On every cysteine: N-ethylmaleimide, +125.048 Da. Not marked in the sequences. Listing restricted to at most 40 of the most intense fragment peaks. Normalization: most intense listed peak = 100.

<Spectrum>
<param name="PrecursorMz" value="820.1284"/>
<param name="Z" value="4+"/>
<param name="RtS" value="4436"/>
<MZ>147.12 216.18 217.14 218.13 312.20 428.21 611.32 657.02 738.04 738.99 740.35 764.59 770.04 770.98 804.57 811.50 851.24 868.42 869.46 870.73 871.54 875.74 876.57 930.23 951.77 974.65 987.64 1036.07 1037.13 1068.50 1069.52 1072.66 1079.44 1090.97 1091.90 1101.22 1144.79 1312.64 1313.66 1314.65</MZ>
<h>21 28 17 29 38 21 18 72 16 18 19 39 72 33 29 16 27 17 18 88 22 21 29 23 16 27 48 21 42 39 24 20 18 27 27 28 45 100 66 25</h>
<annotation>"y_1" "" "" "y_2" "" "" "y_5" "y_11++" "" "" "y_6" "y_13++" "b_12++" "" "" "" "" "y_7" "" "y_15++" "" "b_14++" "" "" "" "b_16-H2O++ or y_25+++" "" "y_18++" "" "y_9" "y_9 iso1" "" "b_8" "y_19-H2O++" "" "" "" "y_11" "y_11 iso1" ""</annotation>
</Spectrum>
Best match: CKLEEM(ox)GFKDTDPDSKPFSLQETYEAK
Confidence: 99%
PTMs: oxidation on M6
Mass error: +0.1 ppm
Intensity explained: 55%
Bonds covered: 11 of 26
Residues whose order the peaks leave open: C1-F8, D10-D12, P13-D14, S15-K16, P17-F18, S19-L20, T23-E25

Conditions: Species listed for the study: Homo sapiens and Mus musculus. Recorded for this sample: extract: in-gel tryptic digest. Proteolysis was carried out with trypsin. Mass spectrometer Orbitrap Fusion Lumos, fragmentation HCD. Low-resolution MS/MS; allow 0.5 m/z on fragment masses.